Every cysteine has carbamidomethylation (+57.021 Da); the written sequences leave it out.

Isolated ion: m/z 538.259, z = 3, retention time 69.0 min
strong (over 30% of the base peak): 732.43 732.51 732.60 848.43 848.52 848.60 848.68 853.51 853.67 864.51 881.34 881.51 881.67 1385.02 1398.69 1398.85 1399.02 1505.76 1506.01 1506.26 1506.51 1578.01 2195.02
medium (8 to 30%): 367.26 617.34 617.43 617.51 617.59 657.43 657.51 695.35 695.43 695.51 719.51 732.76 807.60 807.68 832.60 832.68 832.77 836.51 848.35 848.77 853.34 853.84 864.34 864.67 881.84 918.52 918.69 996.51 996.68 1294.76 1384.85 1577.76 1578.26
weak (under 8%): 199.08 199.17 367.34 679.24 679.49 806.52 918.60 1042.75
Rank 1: NIHTNDWDDELLK, probability 60%
Precursor neutral mass: 1611.755 Da
Matched peaks: 617.51 [y5], 695.35 [b6], 732.51 [y6], 881.51 [b7], 918.69 [y7], 996.51 [b8]

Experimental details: Species listed for the study: Mycoplasmoides genitalium G37 and Mycoplasma mycoides subsp. capri str. GM12. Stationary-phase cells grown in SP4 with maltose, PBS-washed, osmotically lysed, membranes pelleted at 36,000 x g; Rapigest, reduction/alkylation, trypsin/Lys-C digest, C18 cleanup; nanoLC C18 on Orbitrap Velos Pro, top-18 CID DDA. Sample conditions: strain: JCVI-Syn3A; material: membrane-enriched cell fraction; genotype: synthetic minimal genome; medium: SP4 medium with 3 mg/mL maltose; time: stationary phase; extract: trypsin/Lys-C digest, C18 cleanup. Digestion: trypsin. Note that the instrument was LTQ Orbitrap Velos Pro. Fragment tolerance: 0.5 m/z.